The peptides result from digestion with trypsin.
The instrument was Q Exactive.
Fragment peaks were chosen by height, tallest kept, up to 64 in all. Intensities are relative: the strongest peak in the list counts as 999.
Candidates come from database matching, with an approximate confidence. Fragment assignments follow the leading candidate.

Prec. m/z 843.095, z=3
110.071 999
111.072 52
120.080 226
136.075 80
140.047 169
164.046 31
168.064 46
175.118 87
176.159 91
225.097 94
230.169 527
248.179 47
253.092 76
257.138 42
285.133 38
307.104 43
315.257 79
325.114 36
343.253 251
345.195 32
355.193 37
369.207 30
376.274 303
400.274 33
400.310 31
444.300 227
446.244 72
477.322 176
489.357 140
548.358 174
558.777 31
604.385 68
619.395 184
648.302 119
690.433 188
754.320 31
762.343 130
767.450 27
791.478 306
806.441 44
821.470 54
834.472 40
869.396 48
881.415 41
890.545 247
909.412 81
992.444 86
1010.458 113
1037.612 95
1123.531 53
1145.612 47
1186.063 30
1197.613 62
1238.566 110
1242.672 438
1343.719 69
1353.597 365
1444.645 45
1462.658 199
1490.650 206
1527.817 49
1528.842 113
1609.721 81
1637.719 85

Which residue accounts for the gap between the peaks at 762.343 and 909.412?
Measured gap 147.069 versus residue mass 147.068: a match to phenylalanine (F).

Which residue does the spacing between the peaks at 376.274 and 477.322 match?
The step is 101.048; threonine (T) has residue mass 101.048 and matches it.

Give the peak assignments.
376.27 → y1
477.32 → y2
548.36 → y3
619.40 → y4
690.43 → y5
791.48 → y6
890.55 → y7
1037.61 → y8
446.24 → b2
648.30 → b4
762.34 → b5
909.41 → b6
1010.46 → b7
1123.53 → b8
1238.57 → b9
1353.60 → b10
1490.65 → b11
1637.72 → b12
992.44 → b7-H2O
881.42 → a6
1462.66 → a11
1609.72 → a12
225.10 → internal DH-CO
253.09 → internal DH
257.14 → internal HF-CO
285.13 → internal HF
110.07 → imm(H)
120.08 → imm(F)
230.17 → tag ion

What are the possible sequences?
[TMT6plex]-TDSDNFTLDDHFVTAAATK[TMT6plex] [near certain, 99%]

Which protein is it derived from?
CWF19-like protein 2 (NEMVEDRAFT_v1g180108, A7RNA6), residues 133 to 151.